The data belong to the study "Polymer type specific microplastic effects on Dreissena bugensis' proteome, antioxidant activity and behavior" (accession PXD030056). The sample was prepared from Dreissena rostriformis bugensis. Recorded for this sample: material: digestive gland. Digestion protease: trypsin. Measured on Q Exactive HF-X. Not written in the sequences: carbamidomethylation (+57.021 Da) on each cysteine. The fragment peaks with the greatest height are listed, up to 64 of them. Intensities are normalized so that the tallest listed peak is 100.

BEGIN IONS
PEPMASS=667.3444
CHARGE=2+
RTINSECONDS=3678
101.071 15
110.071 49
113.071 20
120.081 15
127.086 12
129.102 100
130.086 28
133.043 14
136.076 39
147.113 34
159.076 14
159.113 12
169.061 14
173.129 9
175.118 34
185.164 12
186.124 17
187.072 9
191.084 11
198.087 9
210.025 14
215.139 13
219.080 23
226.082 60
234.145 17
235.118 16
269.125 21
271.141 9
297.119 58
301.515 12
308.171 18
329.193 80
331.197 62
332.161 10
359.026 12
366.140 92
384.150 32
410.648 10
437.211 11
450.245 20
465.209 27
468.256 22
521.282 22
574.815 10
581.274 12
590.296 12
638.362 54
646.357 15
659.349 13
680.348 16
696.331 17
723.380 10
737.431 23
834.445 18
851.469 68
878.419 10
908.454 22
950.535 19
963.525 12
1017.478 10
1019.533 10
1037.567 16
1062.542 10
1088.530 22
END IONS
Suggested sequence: AN[-17.0265]GASVNVGIHPSK
How sure: leaning
Next best: nothing close
Precursor neutral mass: 1332.674 Da
Marked peaks: y1 at 147.113, y2 at 234.145, y3 at 331.197, y4 at 468.256, y6 at 638.362, y7 at 737.431, y8 at 851.469, y9 at 950.535, y10 at 1037.567, b2 at 169.061, b3 at 226.082, b4 at 297.119, b5 at 384.150, b8 at 696.331, y1-H2O at 129.102, y1-NH3 at 130.086, y4-H2O at 450.245, y8-NH3 at 834.445, b5-H2O at 366.140, b6-H2O at 465.209, a3 at 198.087, a4 at 269.125, internal AS at 159.076, internal HP at 235.118, internal NVG at 271.141, internal GIH at 308.171, H immonium at 110.071